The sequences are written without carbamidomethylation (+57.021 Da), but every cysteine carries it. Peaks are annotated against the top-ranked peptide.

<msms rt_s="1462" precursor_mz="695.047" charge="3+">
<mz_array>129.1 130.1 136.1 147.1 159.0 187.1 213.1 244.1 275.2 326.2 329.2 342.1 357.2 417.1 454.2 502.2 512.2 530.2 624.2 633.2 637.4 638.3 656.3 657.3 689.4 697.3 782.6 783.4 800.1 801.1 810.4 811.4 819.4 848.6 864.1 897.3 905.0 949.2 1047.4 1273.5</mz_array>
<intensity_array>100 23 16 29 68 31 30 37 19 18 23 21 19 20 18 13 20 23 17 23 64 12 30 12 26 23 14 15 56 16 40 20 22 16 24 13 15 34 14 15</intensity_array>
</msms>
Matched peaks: 147.1 y1 +K | 275.2 y2 +K | 656.3 y5 +HMI | 819.4 y6 +Y | 1047.4 y8 +DL | 1273.5 y10 +PE | 637.4 y10++ | 800.1 y13++ +PDI | 864.1 y14++ +K | 949.2 y16++ +GL | 187.1 b2 +SV | 244.1 b3 +G | 357.2 b4 +L | 697.3 b7 +KPD | 810.4 b8 +I | 454.2 b9++ +P | 783.4 b14++ | 848.6 b15++ +M | 905.0 b16++ +I | 129.1 y1-H2O | 502.2 y4-NH3 | 159.0 a2 | 633.2 b12++ or y16+++ | 689.4 parent-H2O+++ | 136.1 immonium Y | 657.3 y5 iso1 | 811.4 b8 iso1
Call: SVGLKPDIPEDLYHMIKK
ID confidence: 0.99
Modified residues: none; Molecular formula: C95H155N23O27S; Monoisotopic mass: 2082.1183 Da; Source protein: Small ribosomal subunit protein uS15 (RpS13, Q03334); Taxon: Drosophila melanogaster

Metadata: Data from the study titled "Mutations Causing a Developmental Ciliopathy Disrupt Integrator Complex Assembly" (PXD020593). The study's record names Drosophila melanogaster and Homo sapiens. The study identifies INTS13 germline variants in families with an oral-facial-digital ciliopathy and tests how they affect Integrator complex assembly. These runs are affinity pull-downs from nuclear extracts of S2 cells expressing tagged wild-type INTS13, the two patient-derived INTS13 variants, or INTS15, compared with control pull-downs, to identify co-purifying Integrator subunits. Proteins were cut into peptides with trypsin. Acquisition was done on Orbitrap Fusion. MS2 resolution: low (0.5 m/z tolerance).